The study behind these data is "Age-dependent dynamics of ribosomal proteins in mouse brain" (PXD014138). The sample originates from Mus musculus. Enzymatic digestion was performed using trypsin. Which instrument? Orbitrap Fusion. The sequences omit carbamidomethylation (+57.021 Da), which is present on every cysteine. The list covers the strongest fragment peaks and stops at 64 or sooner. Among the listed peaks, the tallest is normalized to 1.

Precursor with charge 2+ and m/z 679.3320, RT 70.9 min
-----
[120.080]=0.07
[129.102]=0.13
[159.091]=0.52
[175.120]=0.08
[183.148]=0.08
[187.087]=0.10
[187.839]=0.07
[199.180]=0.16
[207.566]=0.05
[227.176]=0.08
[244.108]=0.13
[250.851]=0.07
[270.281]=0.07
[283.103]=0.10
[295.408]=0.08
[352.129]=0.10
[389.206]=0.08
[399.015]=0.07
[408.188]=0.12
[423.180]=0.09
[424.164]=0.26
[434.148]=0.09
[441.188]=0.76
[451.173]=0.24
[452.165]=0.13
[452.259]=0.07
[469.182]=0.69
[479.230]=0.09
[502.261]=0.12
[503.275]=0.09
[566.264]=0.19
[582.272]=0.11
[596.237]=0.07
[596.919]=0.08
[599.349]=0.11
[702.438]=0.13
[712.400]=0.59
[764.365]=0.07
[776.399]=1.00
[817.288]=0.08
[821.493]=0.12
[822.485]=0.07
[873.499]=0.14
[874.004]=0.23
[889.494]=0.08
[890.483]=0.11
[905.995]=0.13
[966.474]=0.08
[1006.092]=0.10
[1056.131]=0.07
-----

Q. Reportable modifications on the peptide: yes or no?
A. Yes; cyclisation to pyroglutamate on the N-terminus and oxidation on M10.

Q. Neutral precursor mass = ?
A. By the relation M = (m/z − 1.00728) × 2, M is 1356.649 Da.

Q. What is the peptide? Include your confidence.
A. (pyro)-QNGWLPISAM(ox)NK
Conf.: 0.99

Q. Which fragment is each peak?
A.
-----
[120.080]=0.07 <n/a>
[129.102]=0.13 <y1-H2O>
[159.091]=0.52 <W immonium>
[175.120]=0.08 <n/a>
[183.148]=0.08 <n/a>
[187.087]=0.10 <n/a>
[187.839]=0.07 <n/a>
[199.180]=0.16 <n/a>
[207.566]=0.05 <n/a>
[227.176]=0.08 <n/a>
[244.108]=0.13 <n/a>
[250.851]=0.07 <n/a>
[270.281]=0.07 <n/a>
[283.103]=0.10 <b3>
[295.408]=0.08 <n/a>
[352.129]=0.10 <n/a>
[389.206]=0.08 <n/a>
[399.015]=0.07 <n/a>
[408.188]=0.12 <y3>
[423.180]=0.09 <n/a>
[424.164]=0.26 <n/a>
[434.148]=0.09 <n/a>
[441.188]=0.76 <a4>
[451.173]=0.24 <b4-H2O>
[452.165]=0.13 <b4-NH3>
[452.259]=0.07 <n/a>
[469.182]=0.69 <b4>
[479.230]=0.09 <y4>
[502.261]=0.12 <y5-CH4SO>
[503.275]=0.09 <n/a>
[566.264]=0.19 <y5>
[582.272]=0.11 <b5>
[596.237]=0.07 <n/a>
[596.919]=0.08 <n/a>
[599.349]=0.11 <n/a>
[702.438]=0.13 <n/a>
[712.400]=0.59 <y7-CH4SO>
[764.365]=0.07 <n/a>
[776.399]=1.00 <y7>
[817.288]=0.08 <n/a>
[821.493]=0.12 <n/a>
[822.485]=0.07 <n/a>
[873.499]=0.14 <n/a>
[874.004]=0.23 <n/a>
[889.494]=0.08 <y8>
[890.483]=0.11 <n/a>
[905.995]=0.13 <n/a>
[966.474]=0.08 <n/a>
[1006.092]=0.10 <n/a>
[1056.131]=0.07 <n/a>
-----

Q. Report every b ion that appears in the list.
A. b3, b4 and b5.

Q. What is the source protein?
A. NADH dehydrogenase [ubiquinone] flavoprotein 2, mitochondrial (Ndufv2, Q9D6J6), residues 88 to 99.

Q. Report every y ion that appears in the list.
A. y3, y4, y5, y7 and y8.